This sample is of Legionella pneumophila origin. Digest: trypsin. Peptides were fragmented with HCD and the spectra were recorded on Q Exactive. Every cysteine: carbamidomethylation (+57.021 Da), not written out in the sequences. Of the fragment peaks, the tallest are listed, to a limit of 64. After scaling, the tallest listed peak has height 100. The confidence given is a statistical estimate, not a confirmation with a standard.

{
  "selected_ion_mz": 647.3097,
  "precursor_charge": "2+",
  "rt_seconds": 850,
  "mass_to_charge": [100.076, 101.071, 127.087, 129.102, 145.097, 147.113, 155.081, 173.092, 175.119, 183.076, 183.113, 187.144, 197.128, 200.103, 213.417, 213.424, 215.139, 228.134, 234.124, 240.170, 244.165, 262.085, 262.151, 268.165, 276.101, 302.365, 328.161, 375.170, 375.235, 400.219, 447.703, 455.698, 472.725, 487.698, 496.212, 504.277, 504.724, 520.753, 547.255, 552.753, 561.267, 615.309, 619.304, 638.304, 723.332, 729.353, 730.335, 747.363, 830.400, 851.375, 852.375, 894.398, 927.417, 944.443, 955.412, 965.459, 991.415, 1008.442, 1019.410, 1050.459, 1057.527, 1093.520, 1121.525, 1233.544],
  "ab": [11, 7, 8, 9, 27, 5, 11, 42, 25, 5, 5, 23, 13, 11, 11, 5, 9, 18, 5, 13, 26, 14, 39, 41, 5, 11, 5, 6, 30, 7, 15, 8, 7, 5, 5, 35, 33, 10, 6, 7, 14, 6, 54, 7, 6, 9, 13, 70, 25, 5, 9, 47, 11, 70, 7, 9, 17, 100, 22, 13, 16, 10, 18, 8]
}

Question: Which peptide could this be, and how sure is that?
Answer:
#1 ATINM[+15.9949]QDELSR 99%

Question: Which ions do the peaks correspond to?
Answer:
101.07,immonium Q
145.10,a2
155.08,b2-H2O
173.09,b2
175.12,y1
187.14,internal TI-CO
197.13,internal TI-H2O
215.14,internal TI
228.13,internal IN
262.09,internal NM[+15.9949]
262.15,y2
268.17,b3-H2O
276.10,internal M[+15.9949]Q
375.17,internal INM[+15.9949]
375.24,y3
400.22,b4
447.70,y7^2
472.73,y8-CH4SO^2
496.21,y8-NH3^2
504.28,y4
504.72,y8^2
547.26,b5
552.75,y9-NH3^2
561.27,y9^2
615.31,precursor-CH4SO^2
619.30,y5
638.30,precursor-H2O^2
729.35,y6-H2O
730.34,y6-NH3
747.36,y6
830.40,y7-CH4SO
894.40,y7
944.44,y8-CH4SO
991.42,y8-NH3
1008.44,y8
1057.53,y9-CH4SO
1121.53,y9

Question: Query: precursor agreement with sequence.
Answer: Referenced to the computed m/z of 647.3088, the error is +1.4 ppm.